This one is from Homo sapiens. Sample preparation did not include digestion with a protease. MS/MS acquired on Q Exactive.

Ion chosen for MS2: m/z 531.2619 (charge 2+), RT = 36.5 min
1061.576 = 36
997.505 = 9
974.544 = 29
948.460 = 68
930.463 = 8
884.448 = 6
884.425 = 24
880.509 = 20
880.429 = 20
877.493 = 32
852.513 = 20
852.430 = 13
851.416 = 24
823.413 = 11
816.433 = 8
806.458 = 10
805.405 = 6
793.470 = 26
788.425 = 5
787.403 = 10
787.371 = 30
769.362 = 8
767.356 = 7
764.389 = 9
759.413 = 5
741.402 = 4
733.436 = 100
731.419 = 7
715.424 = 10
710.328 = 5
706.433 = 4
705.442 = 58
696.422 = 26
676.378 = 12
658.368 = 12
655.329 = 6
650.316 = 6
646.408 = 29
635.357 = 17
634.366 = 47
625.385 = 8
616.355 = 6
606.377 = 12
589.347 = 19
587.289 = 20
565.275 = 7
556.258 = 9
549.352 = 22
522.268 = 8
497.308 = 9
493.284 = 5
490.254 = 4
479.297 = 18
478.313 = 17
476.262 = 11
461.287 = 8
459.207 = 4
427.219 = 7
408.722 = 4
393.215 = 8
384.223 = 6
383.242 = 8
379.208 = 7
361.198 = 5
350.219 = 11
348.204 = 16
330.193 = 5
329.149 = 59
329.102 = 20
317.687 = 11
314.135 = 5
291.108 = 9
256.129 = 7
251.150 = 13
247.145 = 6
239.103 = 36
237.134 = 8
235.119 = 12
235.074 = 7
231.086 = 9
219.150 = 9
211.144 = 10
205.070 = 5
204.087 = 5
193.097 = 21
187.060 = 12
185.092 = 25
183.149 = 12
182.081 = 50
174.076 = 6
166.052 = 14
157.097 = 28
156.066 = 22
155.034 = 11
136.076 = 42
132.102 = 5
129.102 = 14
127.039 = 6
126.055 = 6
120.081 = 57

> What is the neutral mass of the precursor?
1060.509 Da = 2 × (m/z − 1.00728).

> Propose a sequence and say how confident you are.
LPHLQSM(ox)GY 0.99

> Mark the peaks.
136.076 imm(Y) | 182.081 y1+ | 183.149 a2+ | 211.144 b2+ | 239.103 y2+ | 330.193 b3-H2O+ | 348.204 b3+ | 461.287 b4+ | 589.347 b5+ | 650.316 y6-CH4SO+ | 658.368 b6-H2O+ | 676.378 b6+ | 759.413 b7-CH4SO+ | 787.371 y7-CH4SO+ | 805.405 b7-H2O+ | 816.433 b8-CH4SO+ | 823.413 b7+ | 880.429 b8+ | 884.425 y8-CH4SO+
Probable second peptide in the scan: SPAKIHVFY, 2+, precursor 531.30. Ions: 185.092 b2+ | 256.129 b3+ | 329.149 y2+ | 384.223 b4+ | 497.308 b5+ | 565.275 y4+ | 634.366 b6+ | 733.436 b7+ | 806.458 y6+ | 877.493 y7+ | 880.509 b8+ | 974.544 y8+